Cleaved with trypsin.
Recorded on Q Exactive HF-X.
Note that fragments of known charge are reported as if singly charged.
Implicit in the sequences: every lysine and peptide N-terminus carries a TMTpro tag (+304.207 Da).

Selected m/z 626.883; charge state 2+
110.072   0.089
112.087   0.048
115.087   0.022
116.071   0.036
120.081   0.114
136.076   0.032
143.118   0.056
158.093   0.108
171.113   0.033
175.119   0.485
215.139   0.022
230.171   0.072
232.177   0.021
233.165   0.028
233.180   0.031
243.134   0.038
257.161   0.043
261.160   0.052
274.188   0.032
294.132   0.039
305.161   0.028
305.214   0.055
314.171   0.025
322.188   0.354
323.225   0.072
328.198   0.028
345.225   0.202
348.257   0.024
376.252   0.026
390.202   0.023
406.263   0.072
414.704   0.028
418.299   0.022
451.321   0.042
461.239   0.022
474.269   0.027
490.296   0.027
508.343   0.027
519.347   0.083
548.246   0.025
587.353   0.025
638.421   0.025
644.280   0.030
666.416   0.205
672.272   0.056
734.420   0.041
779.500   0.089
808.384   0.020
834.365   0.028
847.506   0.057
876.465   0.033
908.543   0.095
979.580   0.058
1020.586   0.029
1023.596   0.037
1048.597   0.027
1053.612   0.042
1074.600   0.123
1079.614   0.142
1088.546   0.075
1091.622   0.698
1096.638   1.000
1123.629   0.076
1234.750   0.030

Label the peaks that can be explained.
y1 +R	175.119
y2 +V	274.188
y3 +A	345.225
y4 +E	474.269
y5 +L	587.353
y6 +F	734.420
y7 +L	847.506
b1 +T	406.263
b2 +L	519.347
b3 +F	666.416
b4 +L	779.500
b5 +E	908.543
b6 +A	979.580
y1-NH3	158.093
y2-NH3	257.161
y3-NH3	328.198
a3	638.421
int. LEA	314.171
int. FLE	390.202
int. FLEA	461.239
imm(R-NH3)	112.087
imm(F)	120.081
whole tag	305.214

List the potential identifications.
#1 TLFLEAVR (confidence 0.99)

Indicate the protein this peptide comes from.
Protein diaphanous homolog 2 (DIAPH2, O60879), residues 1000 to 1007.